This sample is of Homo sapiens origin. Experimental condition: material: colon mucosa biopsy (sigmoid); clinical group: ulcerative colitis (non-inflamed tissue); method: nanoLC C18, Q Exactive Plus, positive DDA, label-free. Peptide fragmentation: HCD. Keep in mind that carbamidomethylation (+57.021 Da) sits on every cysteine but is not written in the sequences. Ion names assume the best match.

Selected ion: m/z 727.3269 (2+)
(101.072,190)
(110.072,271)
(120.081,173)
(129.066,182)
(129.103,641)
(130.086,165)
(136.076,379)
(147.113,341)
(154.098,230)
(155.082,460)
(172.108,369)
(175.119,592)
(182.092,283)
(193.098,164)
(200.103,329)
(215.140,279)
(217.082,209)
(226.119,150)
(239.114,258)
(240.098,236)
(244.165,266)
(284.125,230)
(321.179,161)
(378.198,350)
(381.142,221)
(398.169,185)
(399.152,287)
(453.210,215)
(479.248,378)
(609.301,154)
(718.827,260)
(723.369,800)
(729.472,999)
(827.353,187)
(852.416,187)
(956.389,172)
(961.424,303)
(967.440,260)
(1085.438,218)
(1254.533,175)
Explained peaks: 101.072 [a1]; 120.081 [imm F]; 129.103 [y1-H2O]; 130.086 [y1-NH3]; 147.113 [y1]; 172.108 [a2]; 182.092 [b2-H2O]; 200.103 [b2]; 217.082 [int TD]; 284.125 [b3-NH3]; 321.179 [y3]; 378.198 [y4]; 398.169 [b4-H2O]; 399.152 [b4-NH3]; 479.248 [y5]; 723.369 [y7]; 852.416 [y8]; 967.440 [y9]; 1254.533 [y12]
Putative peptide: QATDADEPFTGSSK
Estimated confidence: 99%
Close rivals: none in contention
Chemical formula: C60H92N16O26 | Calculated monoisotopic mass: 1452.6369 Da | Precursor error: +1.6 ppm | Explained intensity: 48% | Backbone bonds with an ion: 8 of 13